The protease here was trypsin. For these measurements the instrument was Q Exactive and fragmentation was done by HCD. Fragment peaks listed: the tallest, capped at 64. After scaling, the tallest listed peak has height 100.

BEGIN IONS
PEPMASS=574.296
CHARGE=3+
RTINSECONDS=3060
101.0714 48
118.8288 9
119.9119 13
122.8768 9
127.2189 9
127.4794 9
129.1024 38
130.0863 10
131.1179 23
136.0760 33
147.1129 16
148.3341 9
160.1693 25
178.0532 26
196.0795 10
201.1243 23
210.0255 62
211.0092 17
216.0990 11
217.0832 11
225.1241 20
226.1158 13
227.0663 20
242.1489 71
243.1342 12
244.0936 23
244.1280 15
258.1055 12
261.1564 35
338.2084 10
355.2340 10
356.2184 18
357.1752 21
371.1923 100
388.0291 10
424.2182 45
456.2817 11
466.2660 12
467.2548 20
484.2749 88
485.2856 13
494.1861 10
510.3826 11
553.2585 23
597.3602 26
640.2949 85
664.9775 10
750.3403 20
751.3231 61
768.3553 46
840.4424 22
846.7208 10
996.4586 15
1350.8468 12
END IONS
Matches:
1. LQELIQDLQSEYNK (prob. 99%)
Elemental formula: C75H121N19O27; Explained intensity: 73%; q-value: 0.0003
Peaks accounted for: 101.0714 = Q immonium | 129.1024 = y1-H2O | 130.0863 = y1-NH3 | 136.0760 = Y immonium | 147.1129 = y1 | 216.0990 = int(QS) | 217.0832 = int(SE) | 225.1241 = b2-NH3 | 242.1489 = b2 | 243.1342 = int(EL) | 244.0936 = int(QD) | 244.1280 = y2-NH3 | 261.1564 = y2 | 338.2084 = int(ELI-H2O) | 355.2340 = int(LIQ) | 356.2184 = int(ELI) | 357.1752 = int(IQD) | 371.1923 = b3 | 424.2182 = y3 | 456.2817 = a4 | 466.2660 = b4-H2O | 467.2548 = b4-NH3 | 484.2749 = b4 | 494.1861 = int(SEYN) | 553.2585 = y4 | 597.3602 = b5 | 640.2949 = y5 | 750.3403 = y6-H2O | 751.3231 = y6-NH3 | 768.3553 = y6 | 840.4424 = b7 | 996.4586 = y8